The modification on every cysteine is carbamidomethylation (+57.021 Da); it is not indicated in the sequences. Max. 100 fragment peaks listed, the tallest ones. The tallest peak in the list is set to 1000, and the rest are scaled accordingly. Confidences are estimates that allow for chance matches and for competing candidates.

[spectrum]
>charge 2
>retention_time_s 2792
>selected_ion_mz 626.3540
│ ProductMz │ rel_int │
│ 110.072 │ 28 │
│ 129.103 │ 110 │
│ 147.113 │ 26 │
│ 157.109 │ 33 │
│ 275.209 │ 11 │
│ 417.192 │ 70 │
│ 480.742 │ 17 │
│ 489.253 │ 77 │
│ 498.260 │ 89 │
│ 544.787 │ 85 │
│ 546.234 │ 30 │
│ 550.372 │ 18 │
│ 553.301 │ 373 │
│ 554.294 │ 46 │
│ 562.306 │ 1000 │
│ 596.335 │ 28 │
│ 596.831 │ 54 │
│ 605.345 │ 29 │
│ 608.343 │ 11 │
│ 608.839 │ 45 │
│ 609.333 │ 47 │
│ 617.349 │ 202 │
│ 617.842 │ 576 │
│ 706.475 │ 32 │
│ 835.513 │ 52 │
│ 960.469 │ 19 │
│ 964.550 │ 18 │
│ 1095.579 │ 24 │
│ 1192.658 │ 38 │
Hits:
1. RMEERFKKK: 99%
Calculated mass: 1250.6918 Da
Matched intensity: 54%
Taxon: Homo sapiens
Order not fixed by the main ion series: R1-M2, F6-K7
Peaks accounted for: 147.113 (y(1)+), 275.209 (y(2)+), 550.372 (y(4)+), 706.475 (y(5)+), 835.513 (y(6)+), 964.550 (y(7)+), 417.192 (b(3)+), 546.234 (b(4)+), 489.253 (b(7)++), 553.301 (b(8)++), 129.103 (y(1)-H2O+), 960.469 (b(7)-NH3+), 480.742 (b(7)-NH3++), 544.787 (b(8)-NH3++), 617.349 (parent-H2O++), 617.842 (parent-NH3++)

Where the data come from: The sample was sourced from Homo sapiens. Sample conditions: material: glioblastoma cell line cells. The fragmentation method was HCD.